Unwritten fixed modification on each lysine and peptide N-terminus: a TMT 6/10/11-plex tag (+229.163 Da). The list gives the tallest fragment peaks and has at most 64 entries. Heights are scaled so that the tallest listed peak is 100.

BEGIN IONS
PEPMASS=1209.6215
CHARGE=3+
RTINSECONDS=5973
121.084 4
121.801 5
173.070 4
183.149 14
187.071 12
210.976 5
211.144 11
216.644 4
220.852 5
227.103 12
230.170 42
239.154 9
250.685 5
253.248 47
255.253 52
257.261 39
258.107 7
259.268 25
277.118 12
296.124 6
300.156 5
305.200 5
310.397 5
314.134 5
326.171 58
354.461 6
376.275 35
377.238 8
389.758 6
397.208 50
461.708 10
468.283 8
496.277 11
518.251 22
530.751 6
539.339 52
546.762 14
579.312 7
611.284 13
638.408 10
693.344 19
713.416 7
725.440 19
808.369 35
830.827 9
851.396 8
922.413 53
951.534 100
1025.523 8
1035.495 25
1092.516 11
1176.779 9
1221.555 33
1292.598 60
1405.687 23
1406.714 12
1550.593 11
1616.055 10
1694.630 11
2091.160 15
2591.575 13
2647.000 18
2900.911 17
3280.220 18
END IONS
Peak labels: 376.275 y1; 539.339 y2; 638.408 y3; 725.440 y4; 951.534 y6; 377.238 b1; 693.344 b4; 808.369 b5; 922.413 b6; 1035.495 b7; 1092.516 b8; 1221.555 b9; 1292.598 b10; 1405.687 b11; 183.149 internal-IP-CO; 187.071 internal-GE; 211.144 internal-IP; 227.103 internal-PE; 258.107 internal-GEA; 277.118 internal-FE; 296.124 internal-PES-H2O; 300.156 internal-LGE; 314.134 internal-PES; 326.171 internal-PLD; 397.208 internal-PLDA; 496.277 internal-PLDAV; 230.170 intact tag
Candidates, best first:
1) FSNDDNLGEAIIPLDAVFEEGSLPESVYK [99%]
Mods: only the fixed ones
Backbone bonds with an ion: 14 of 28
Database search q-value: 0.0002
Order not shown by the fragments: S2-D4, I12-L23, P24-E25

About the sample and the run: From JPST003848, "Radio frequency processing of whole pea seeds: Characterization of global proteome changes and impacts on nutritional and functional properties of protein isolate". Source species: Lathyrus oleraceus subsp. oleraceus. The peptides come from proteins digested with trypsin. Acquired on Q Exactive.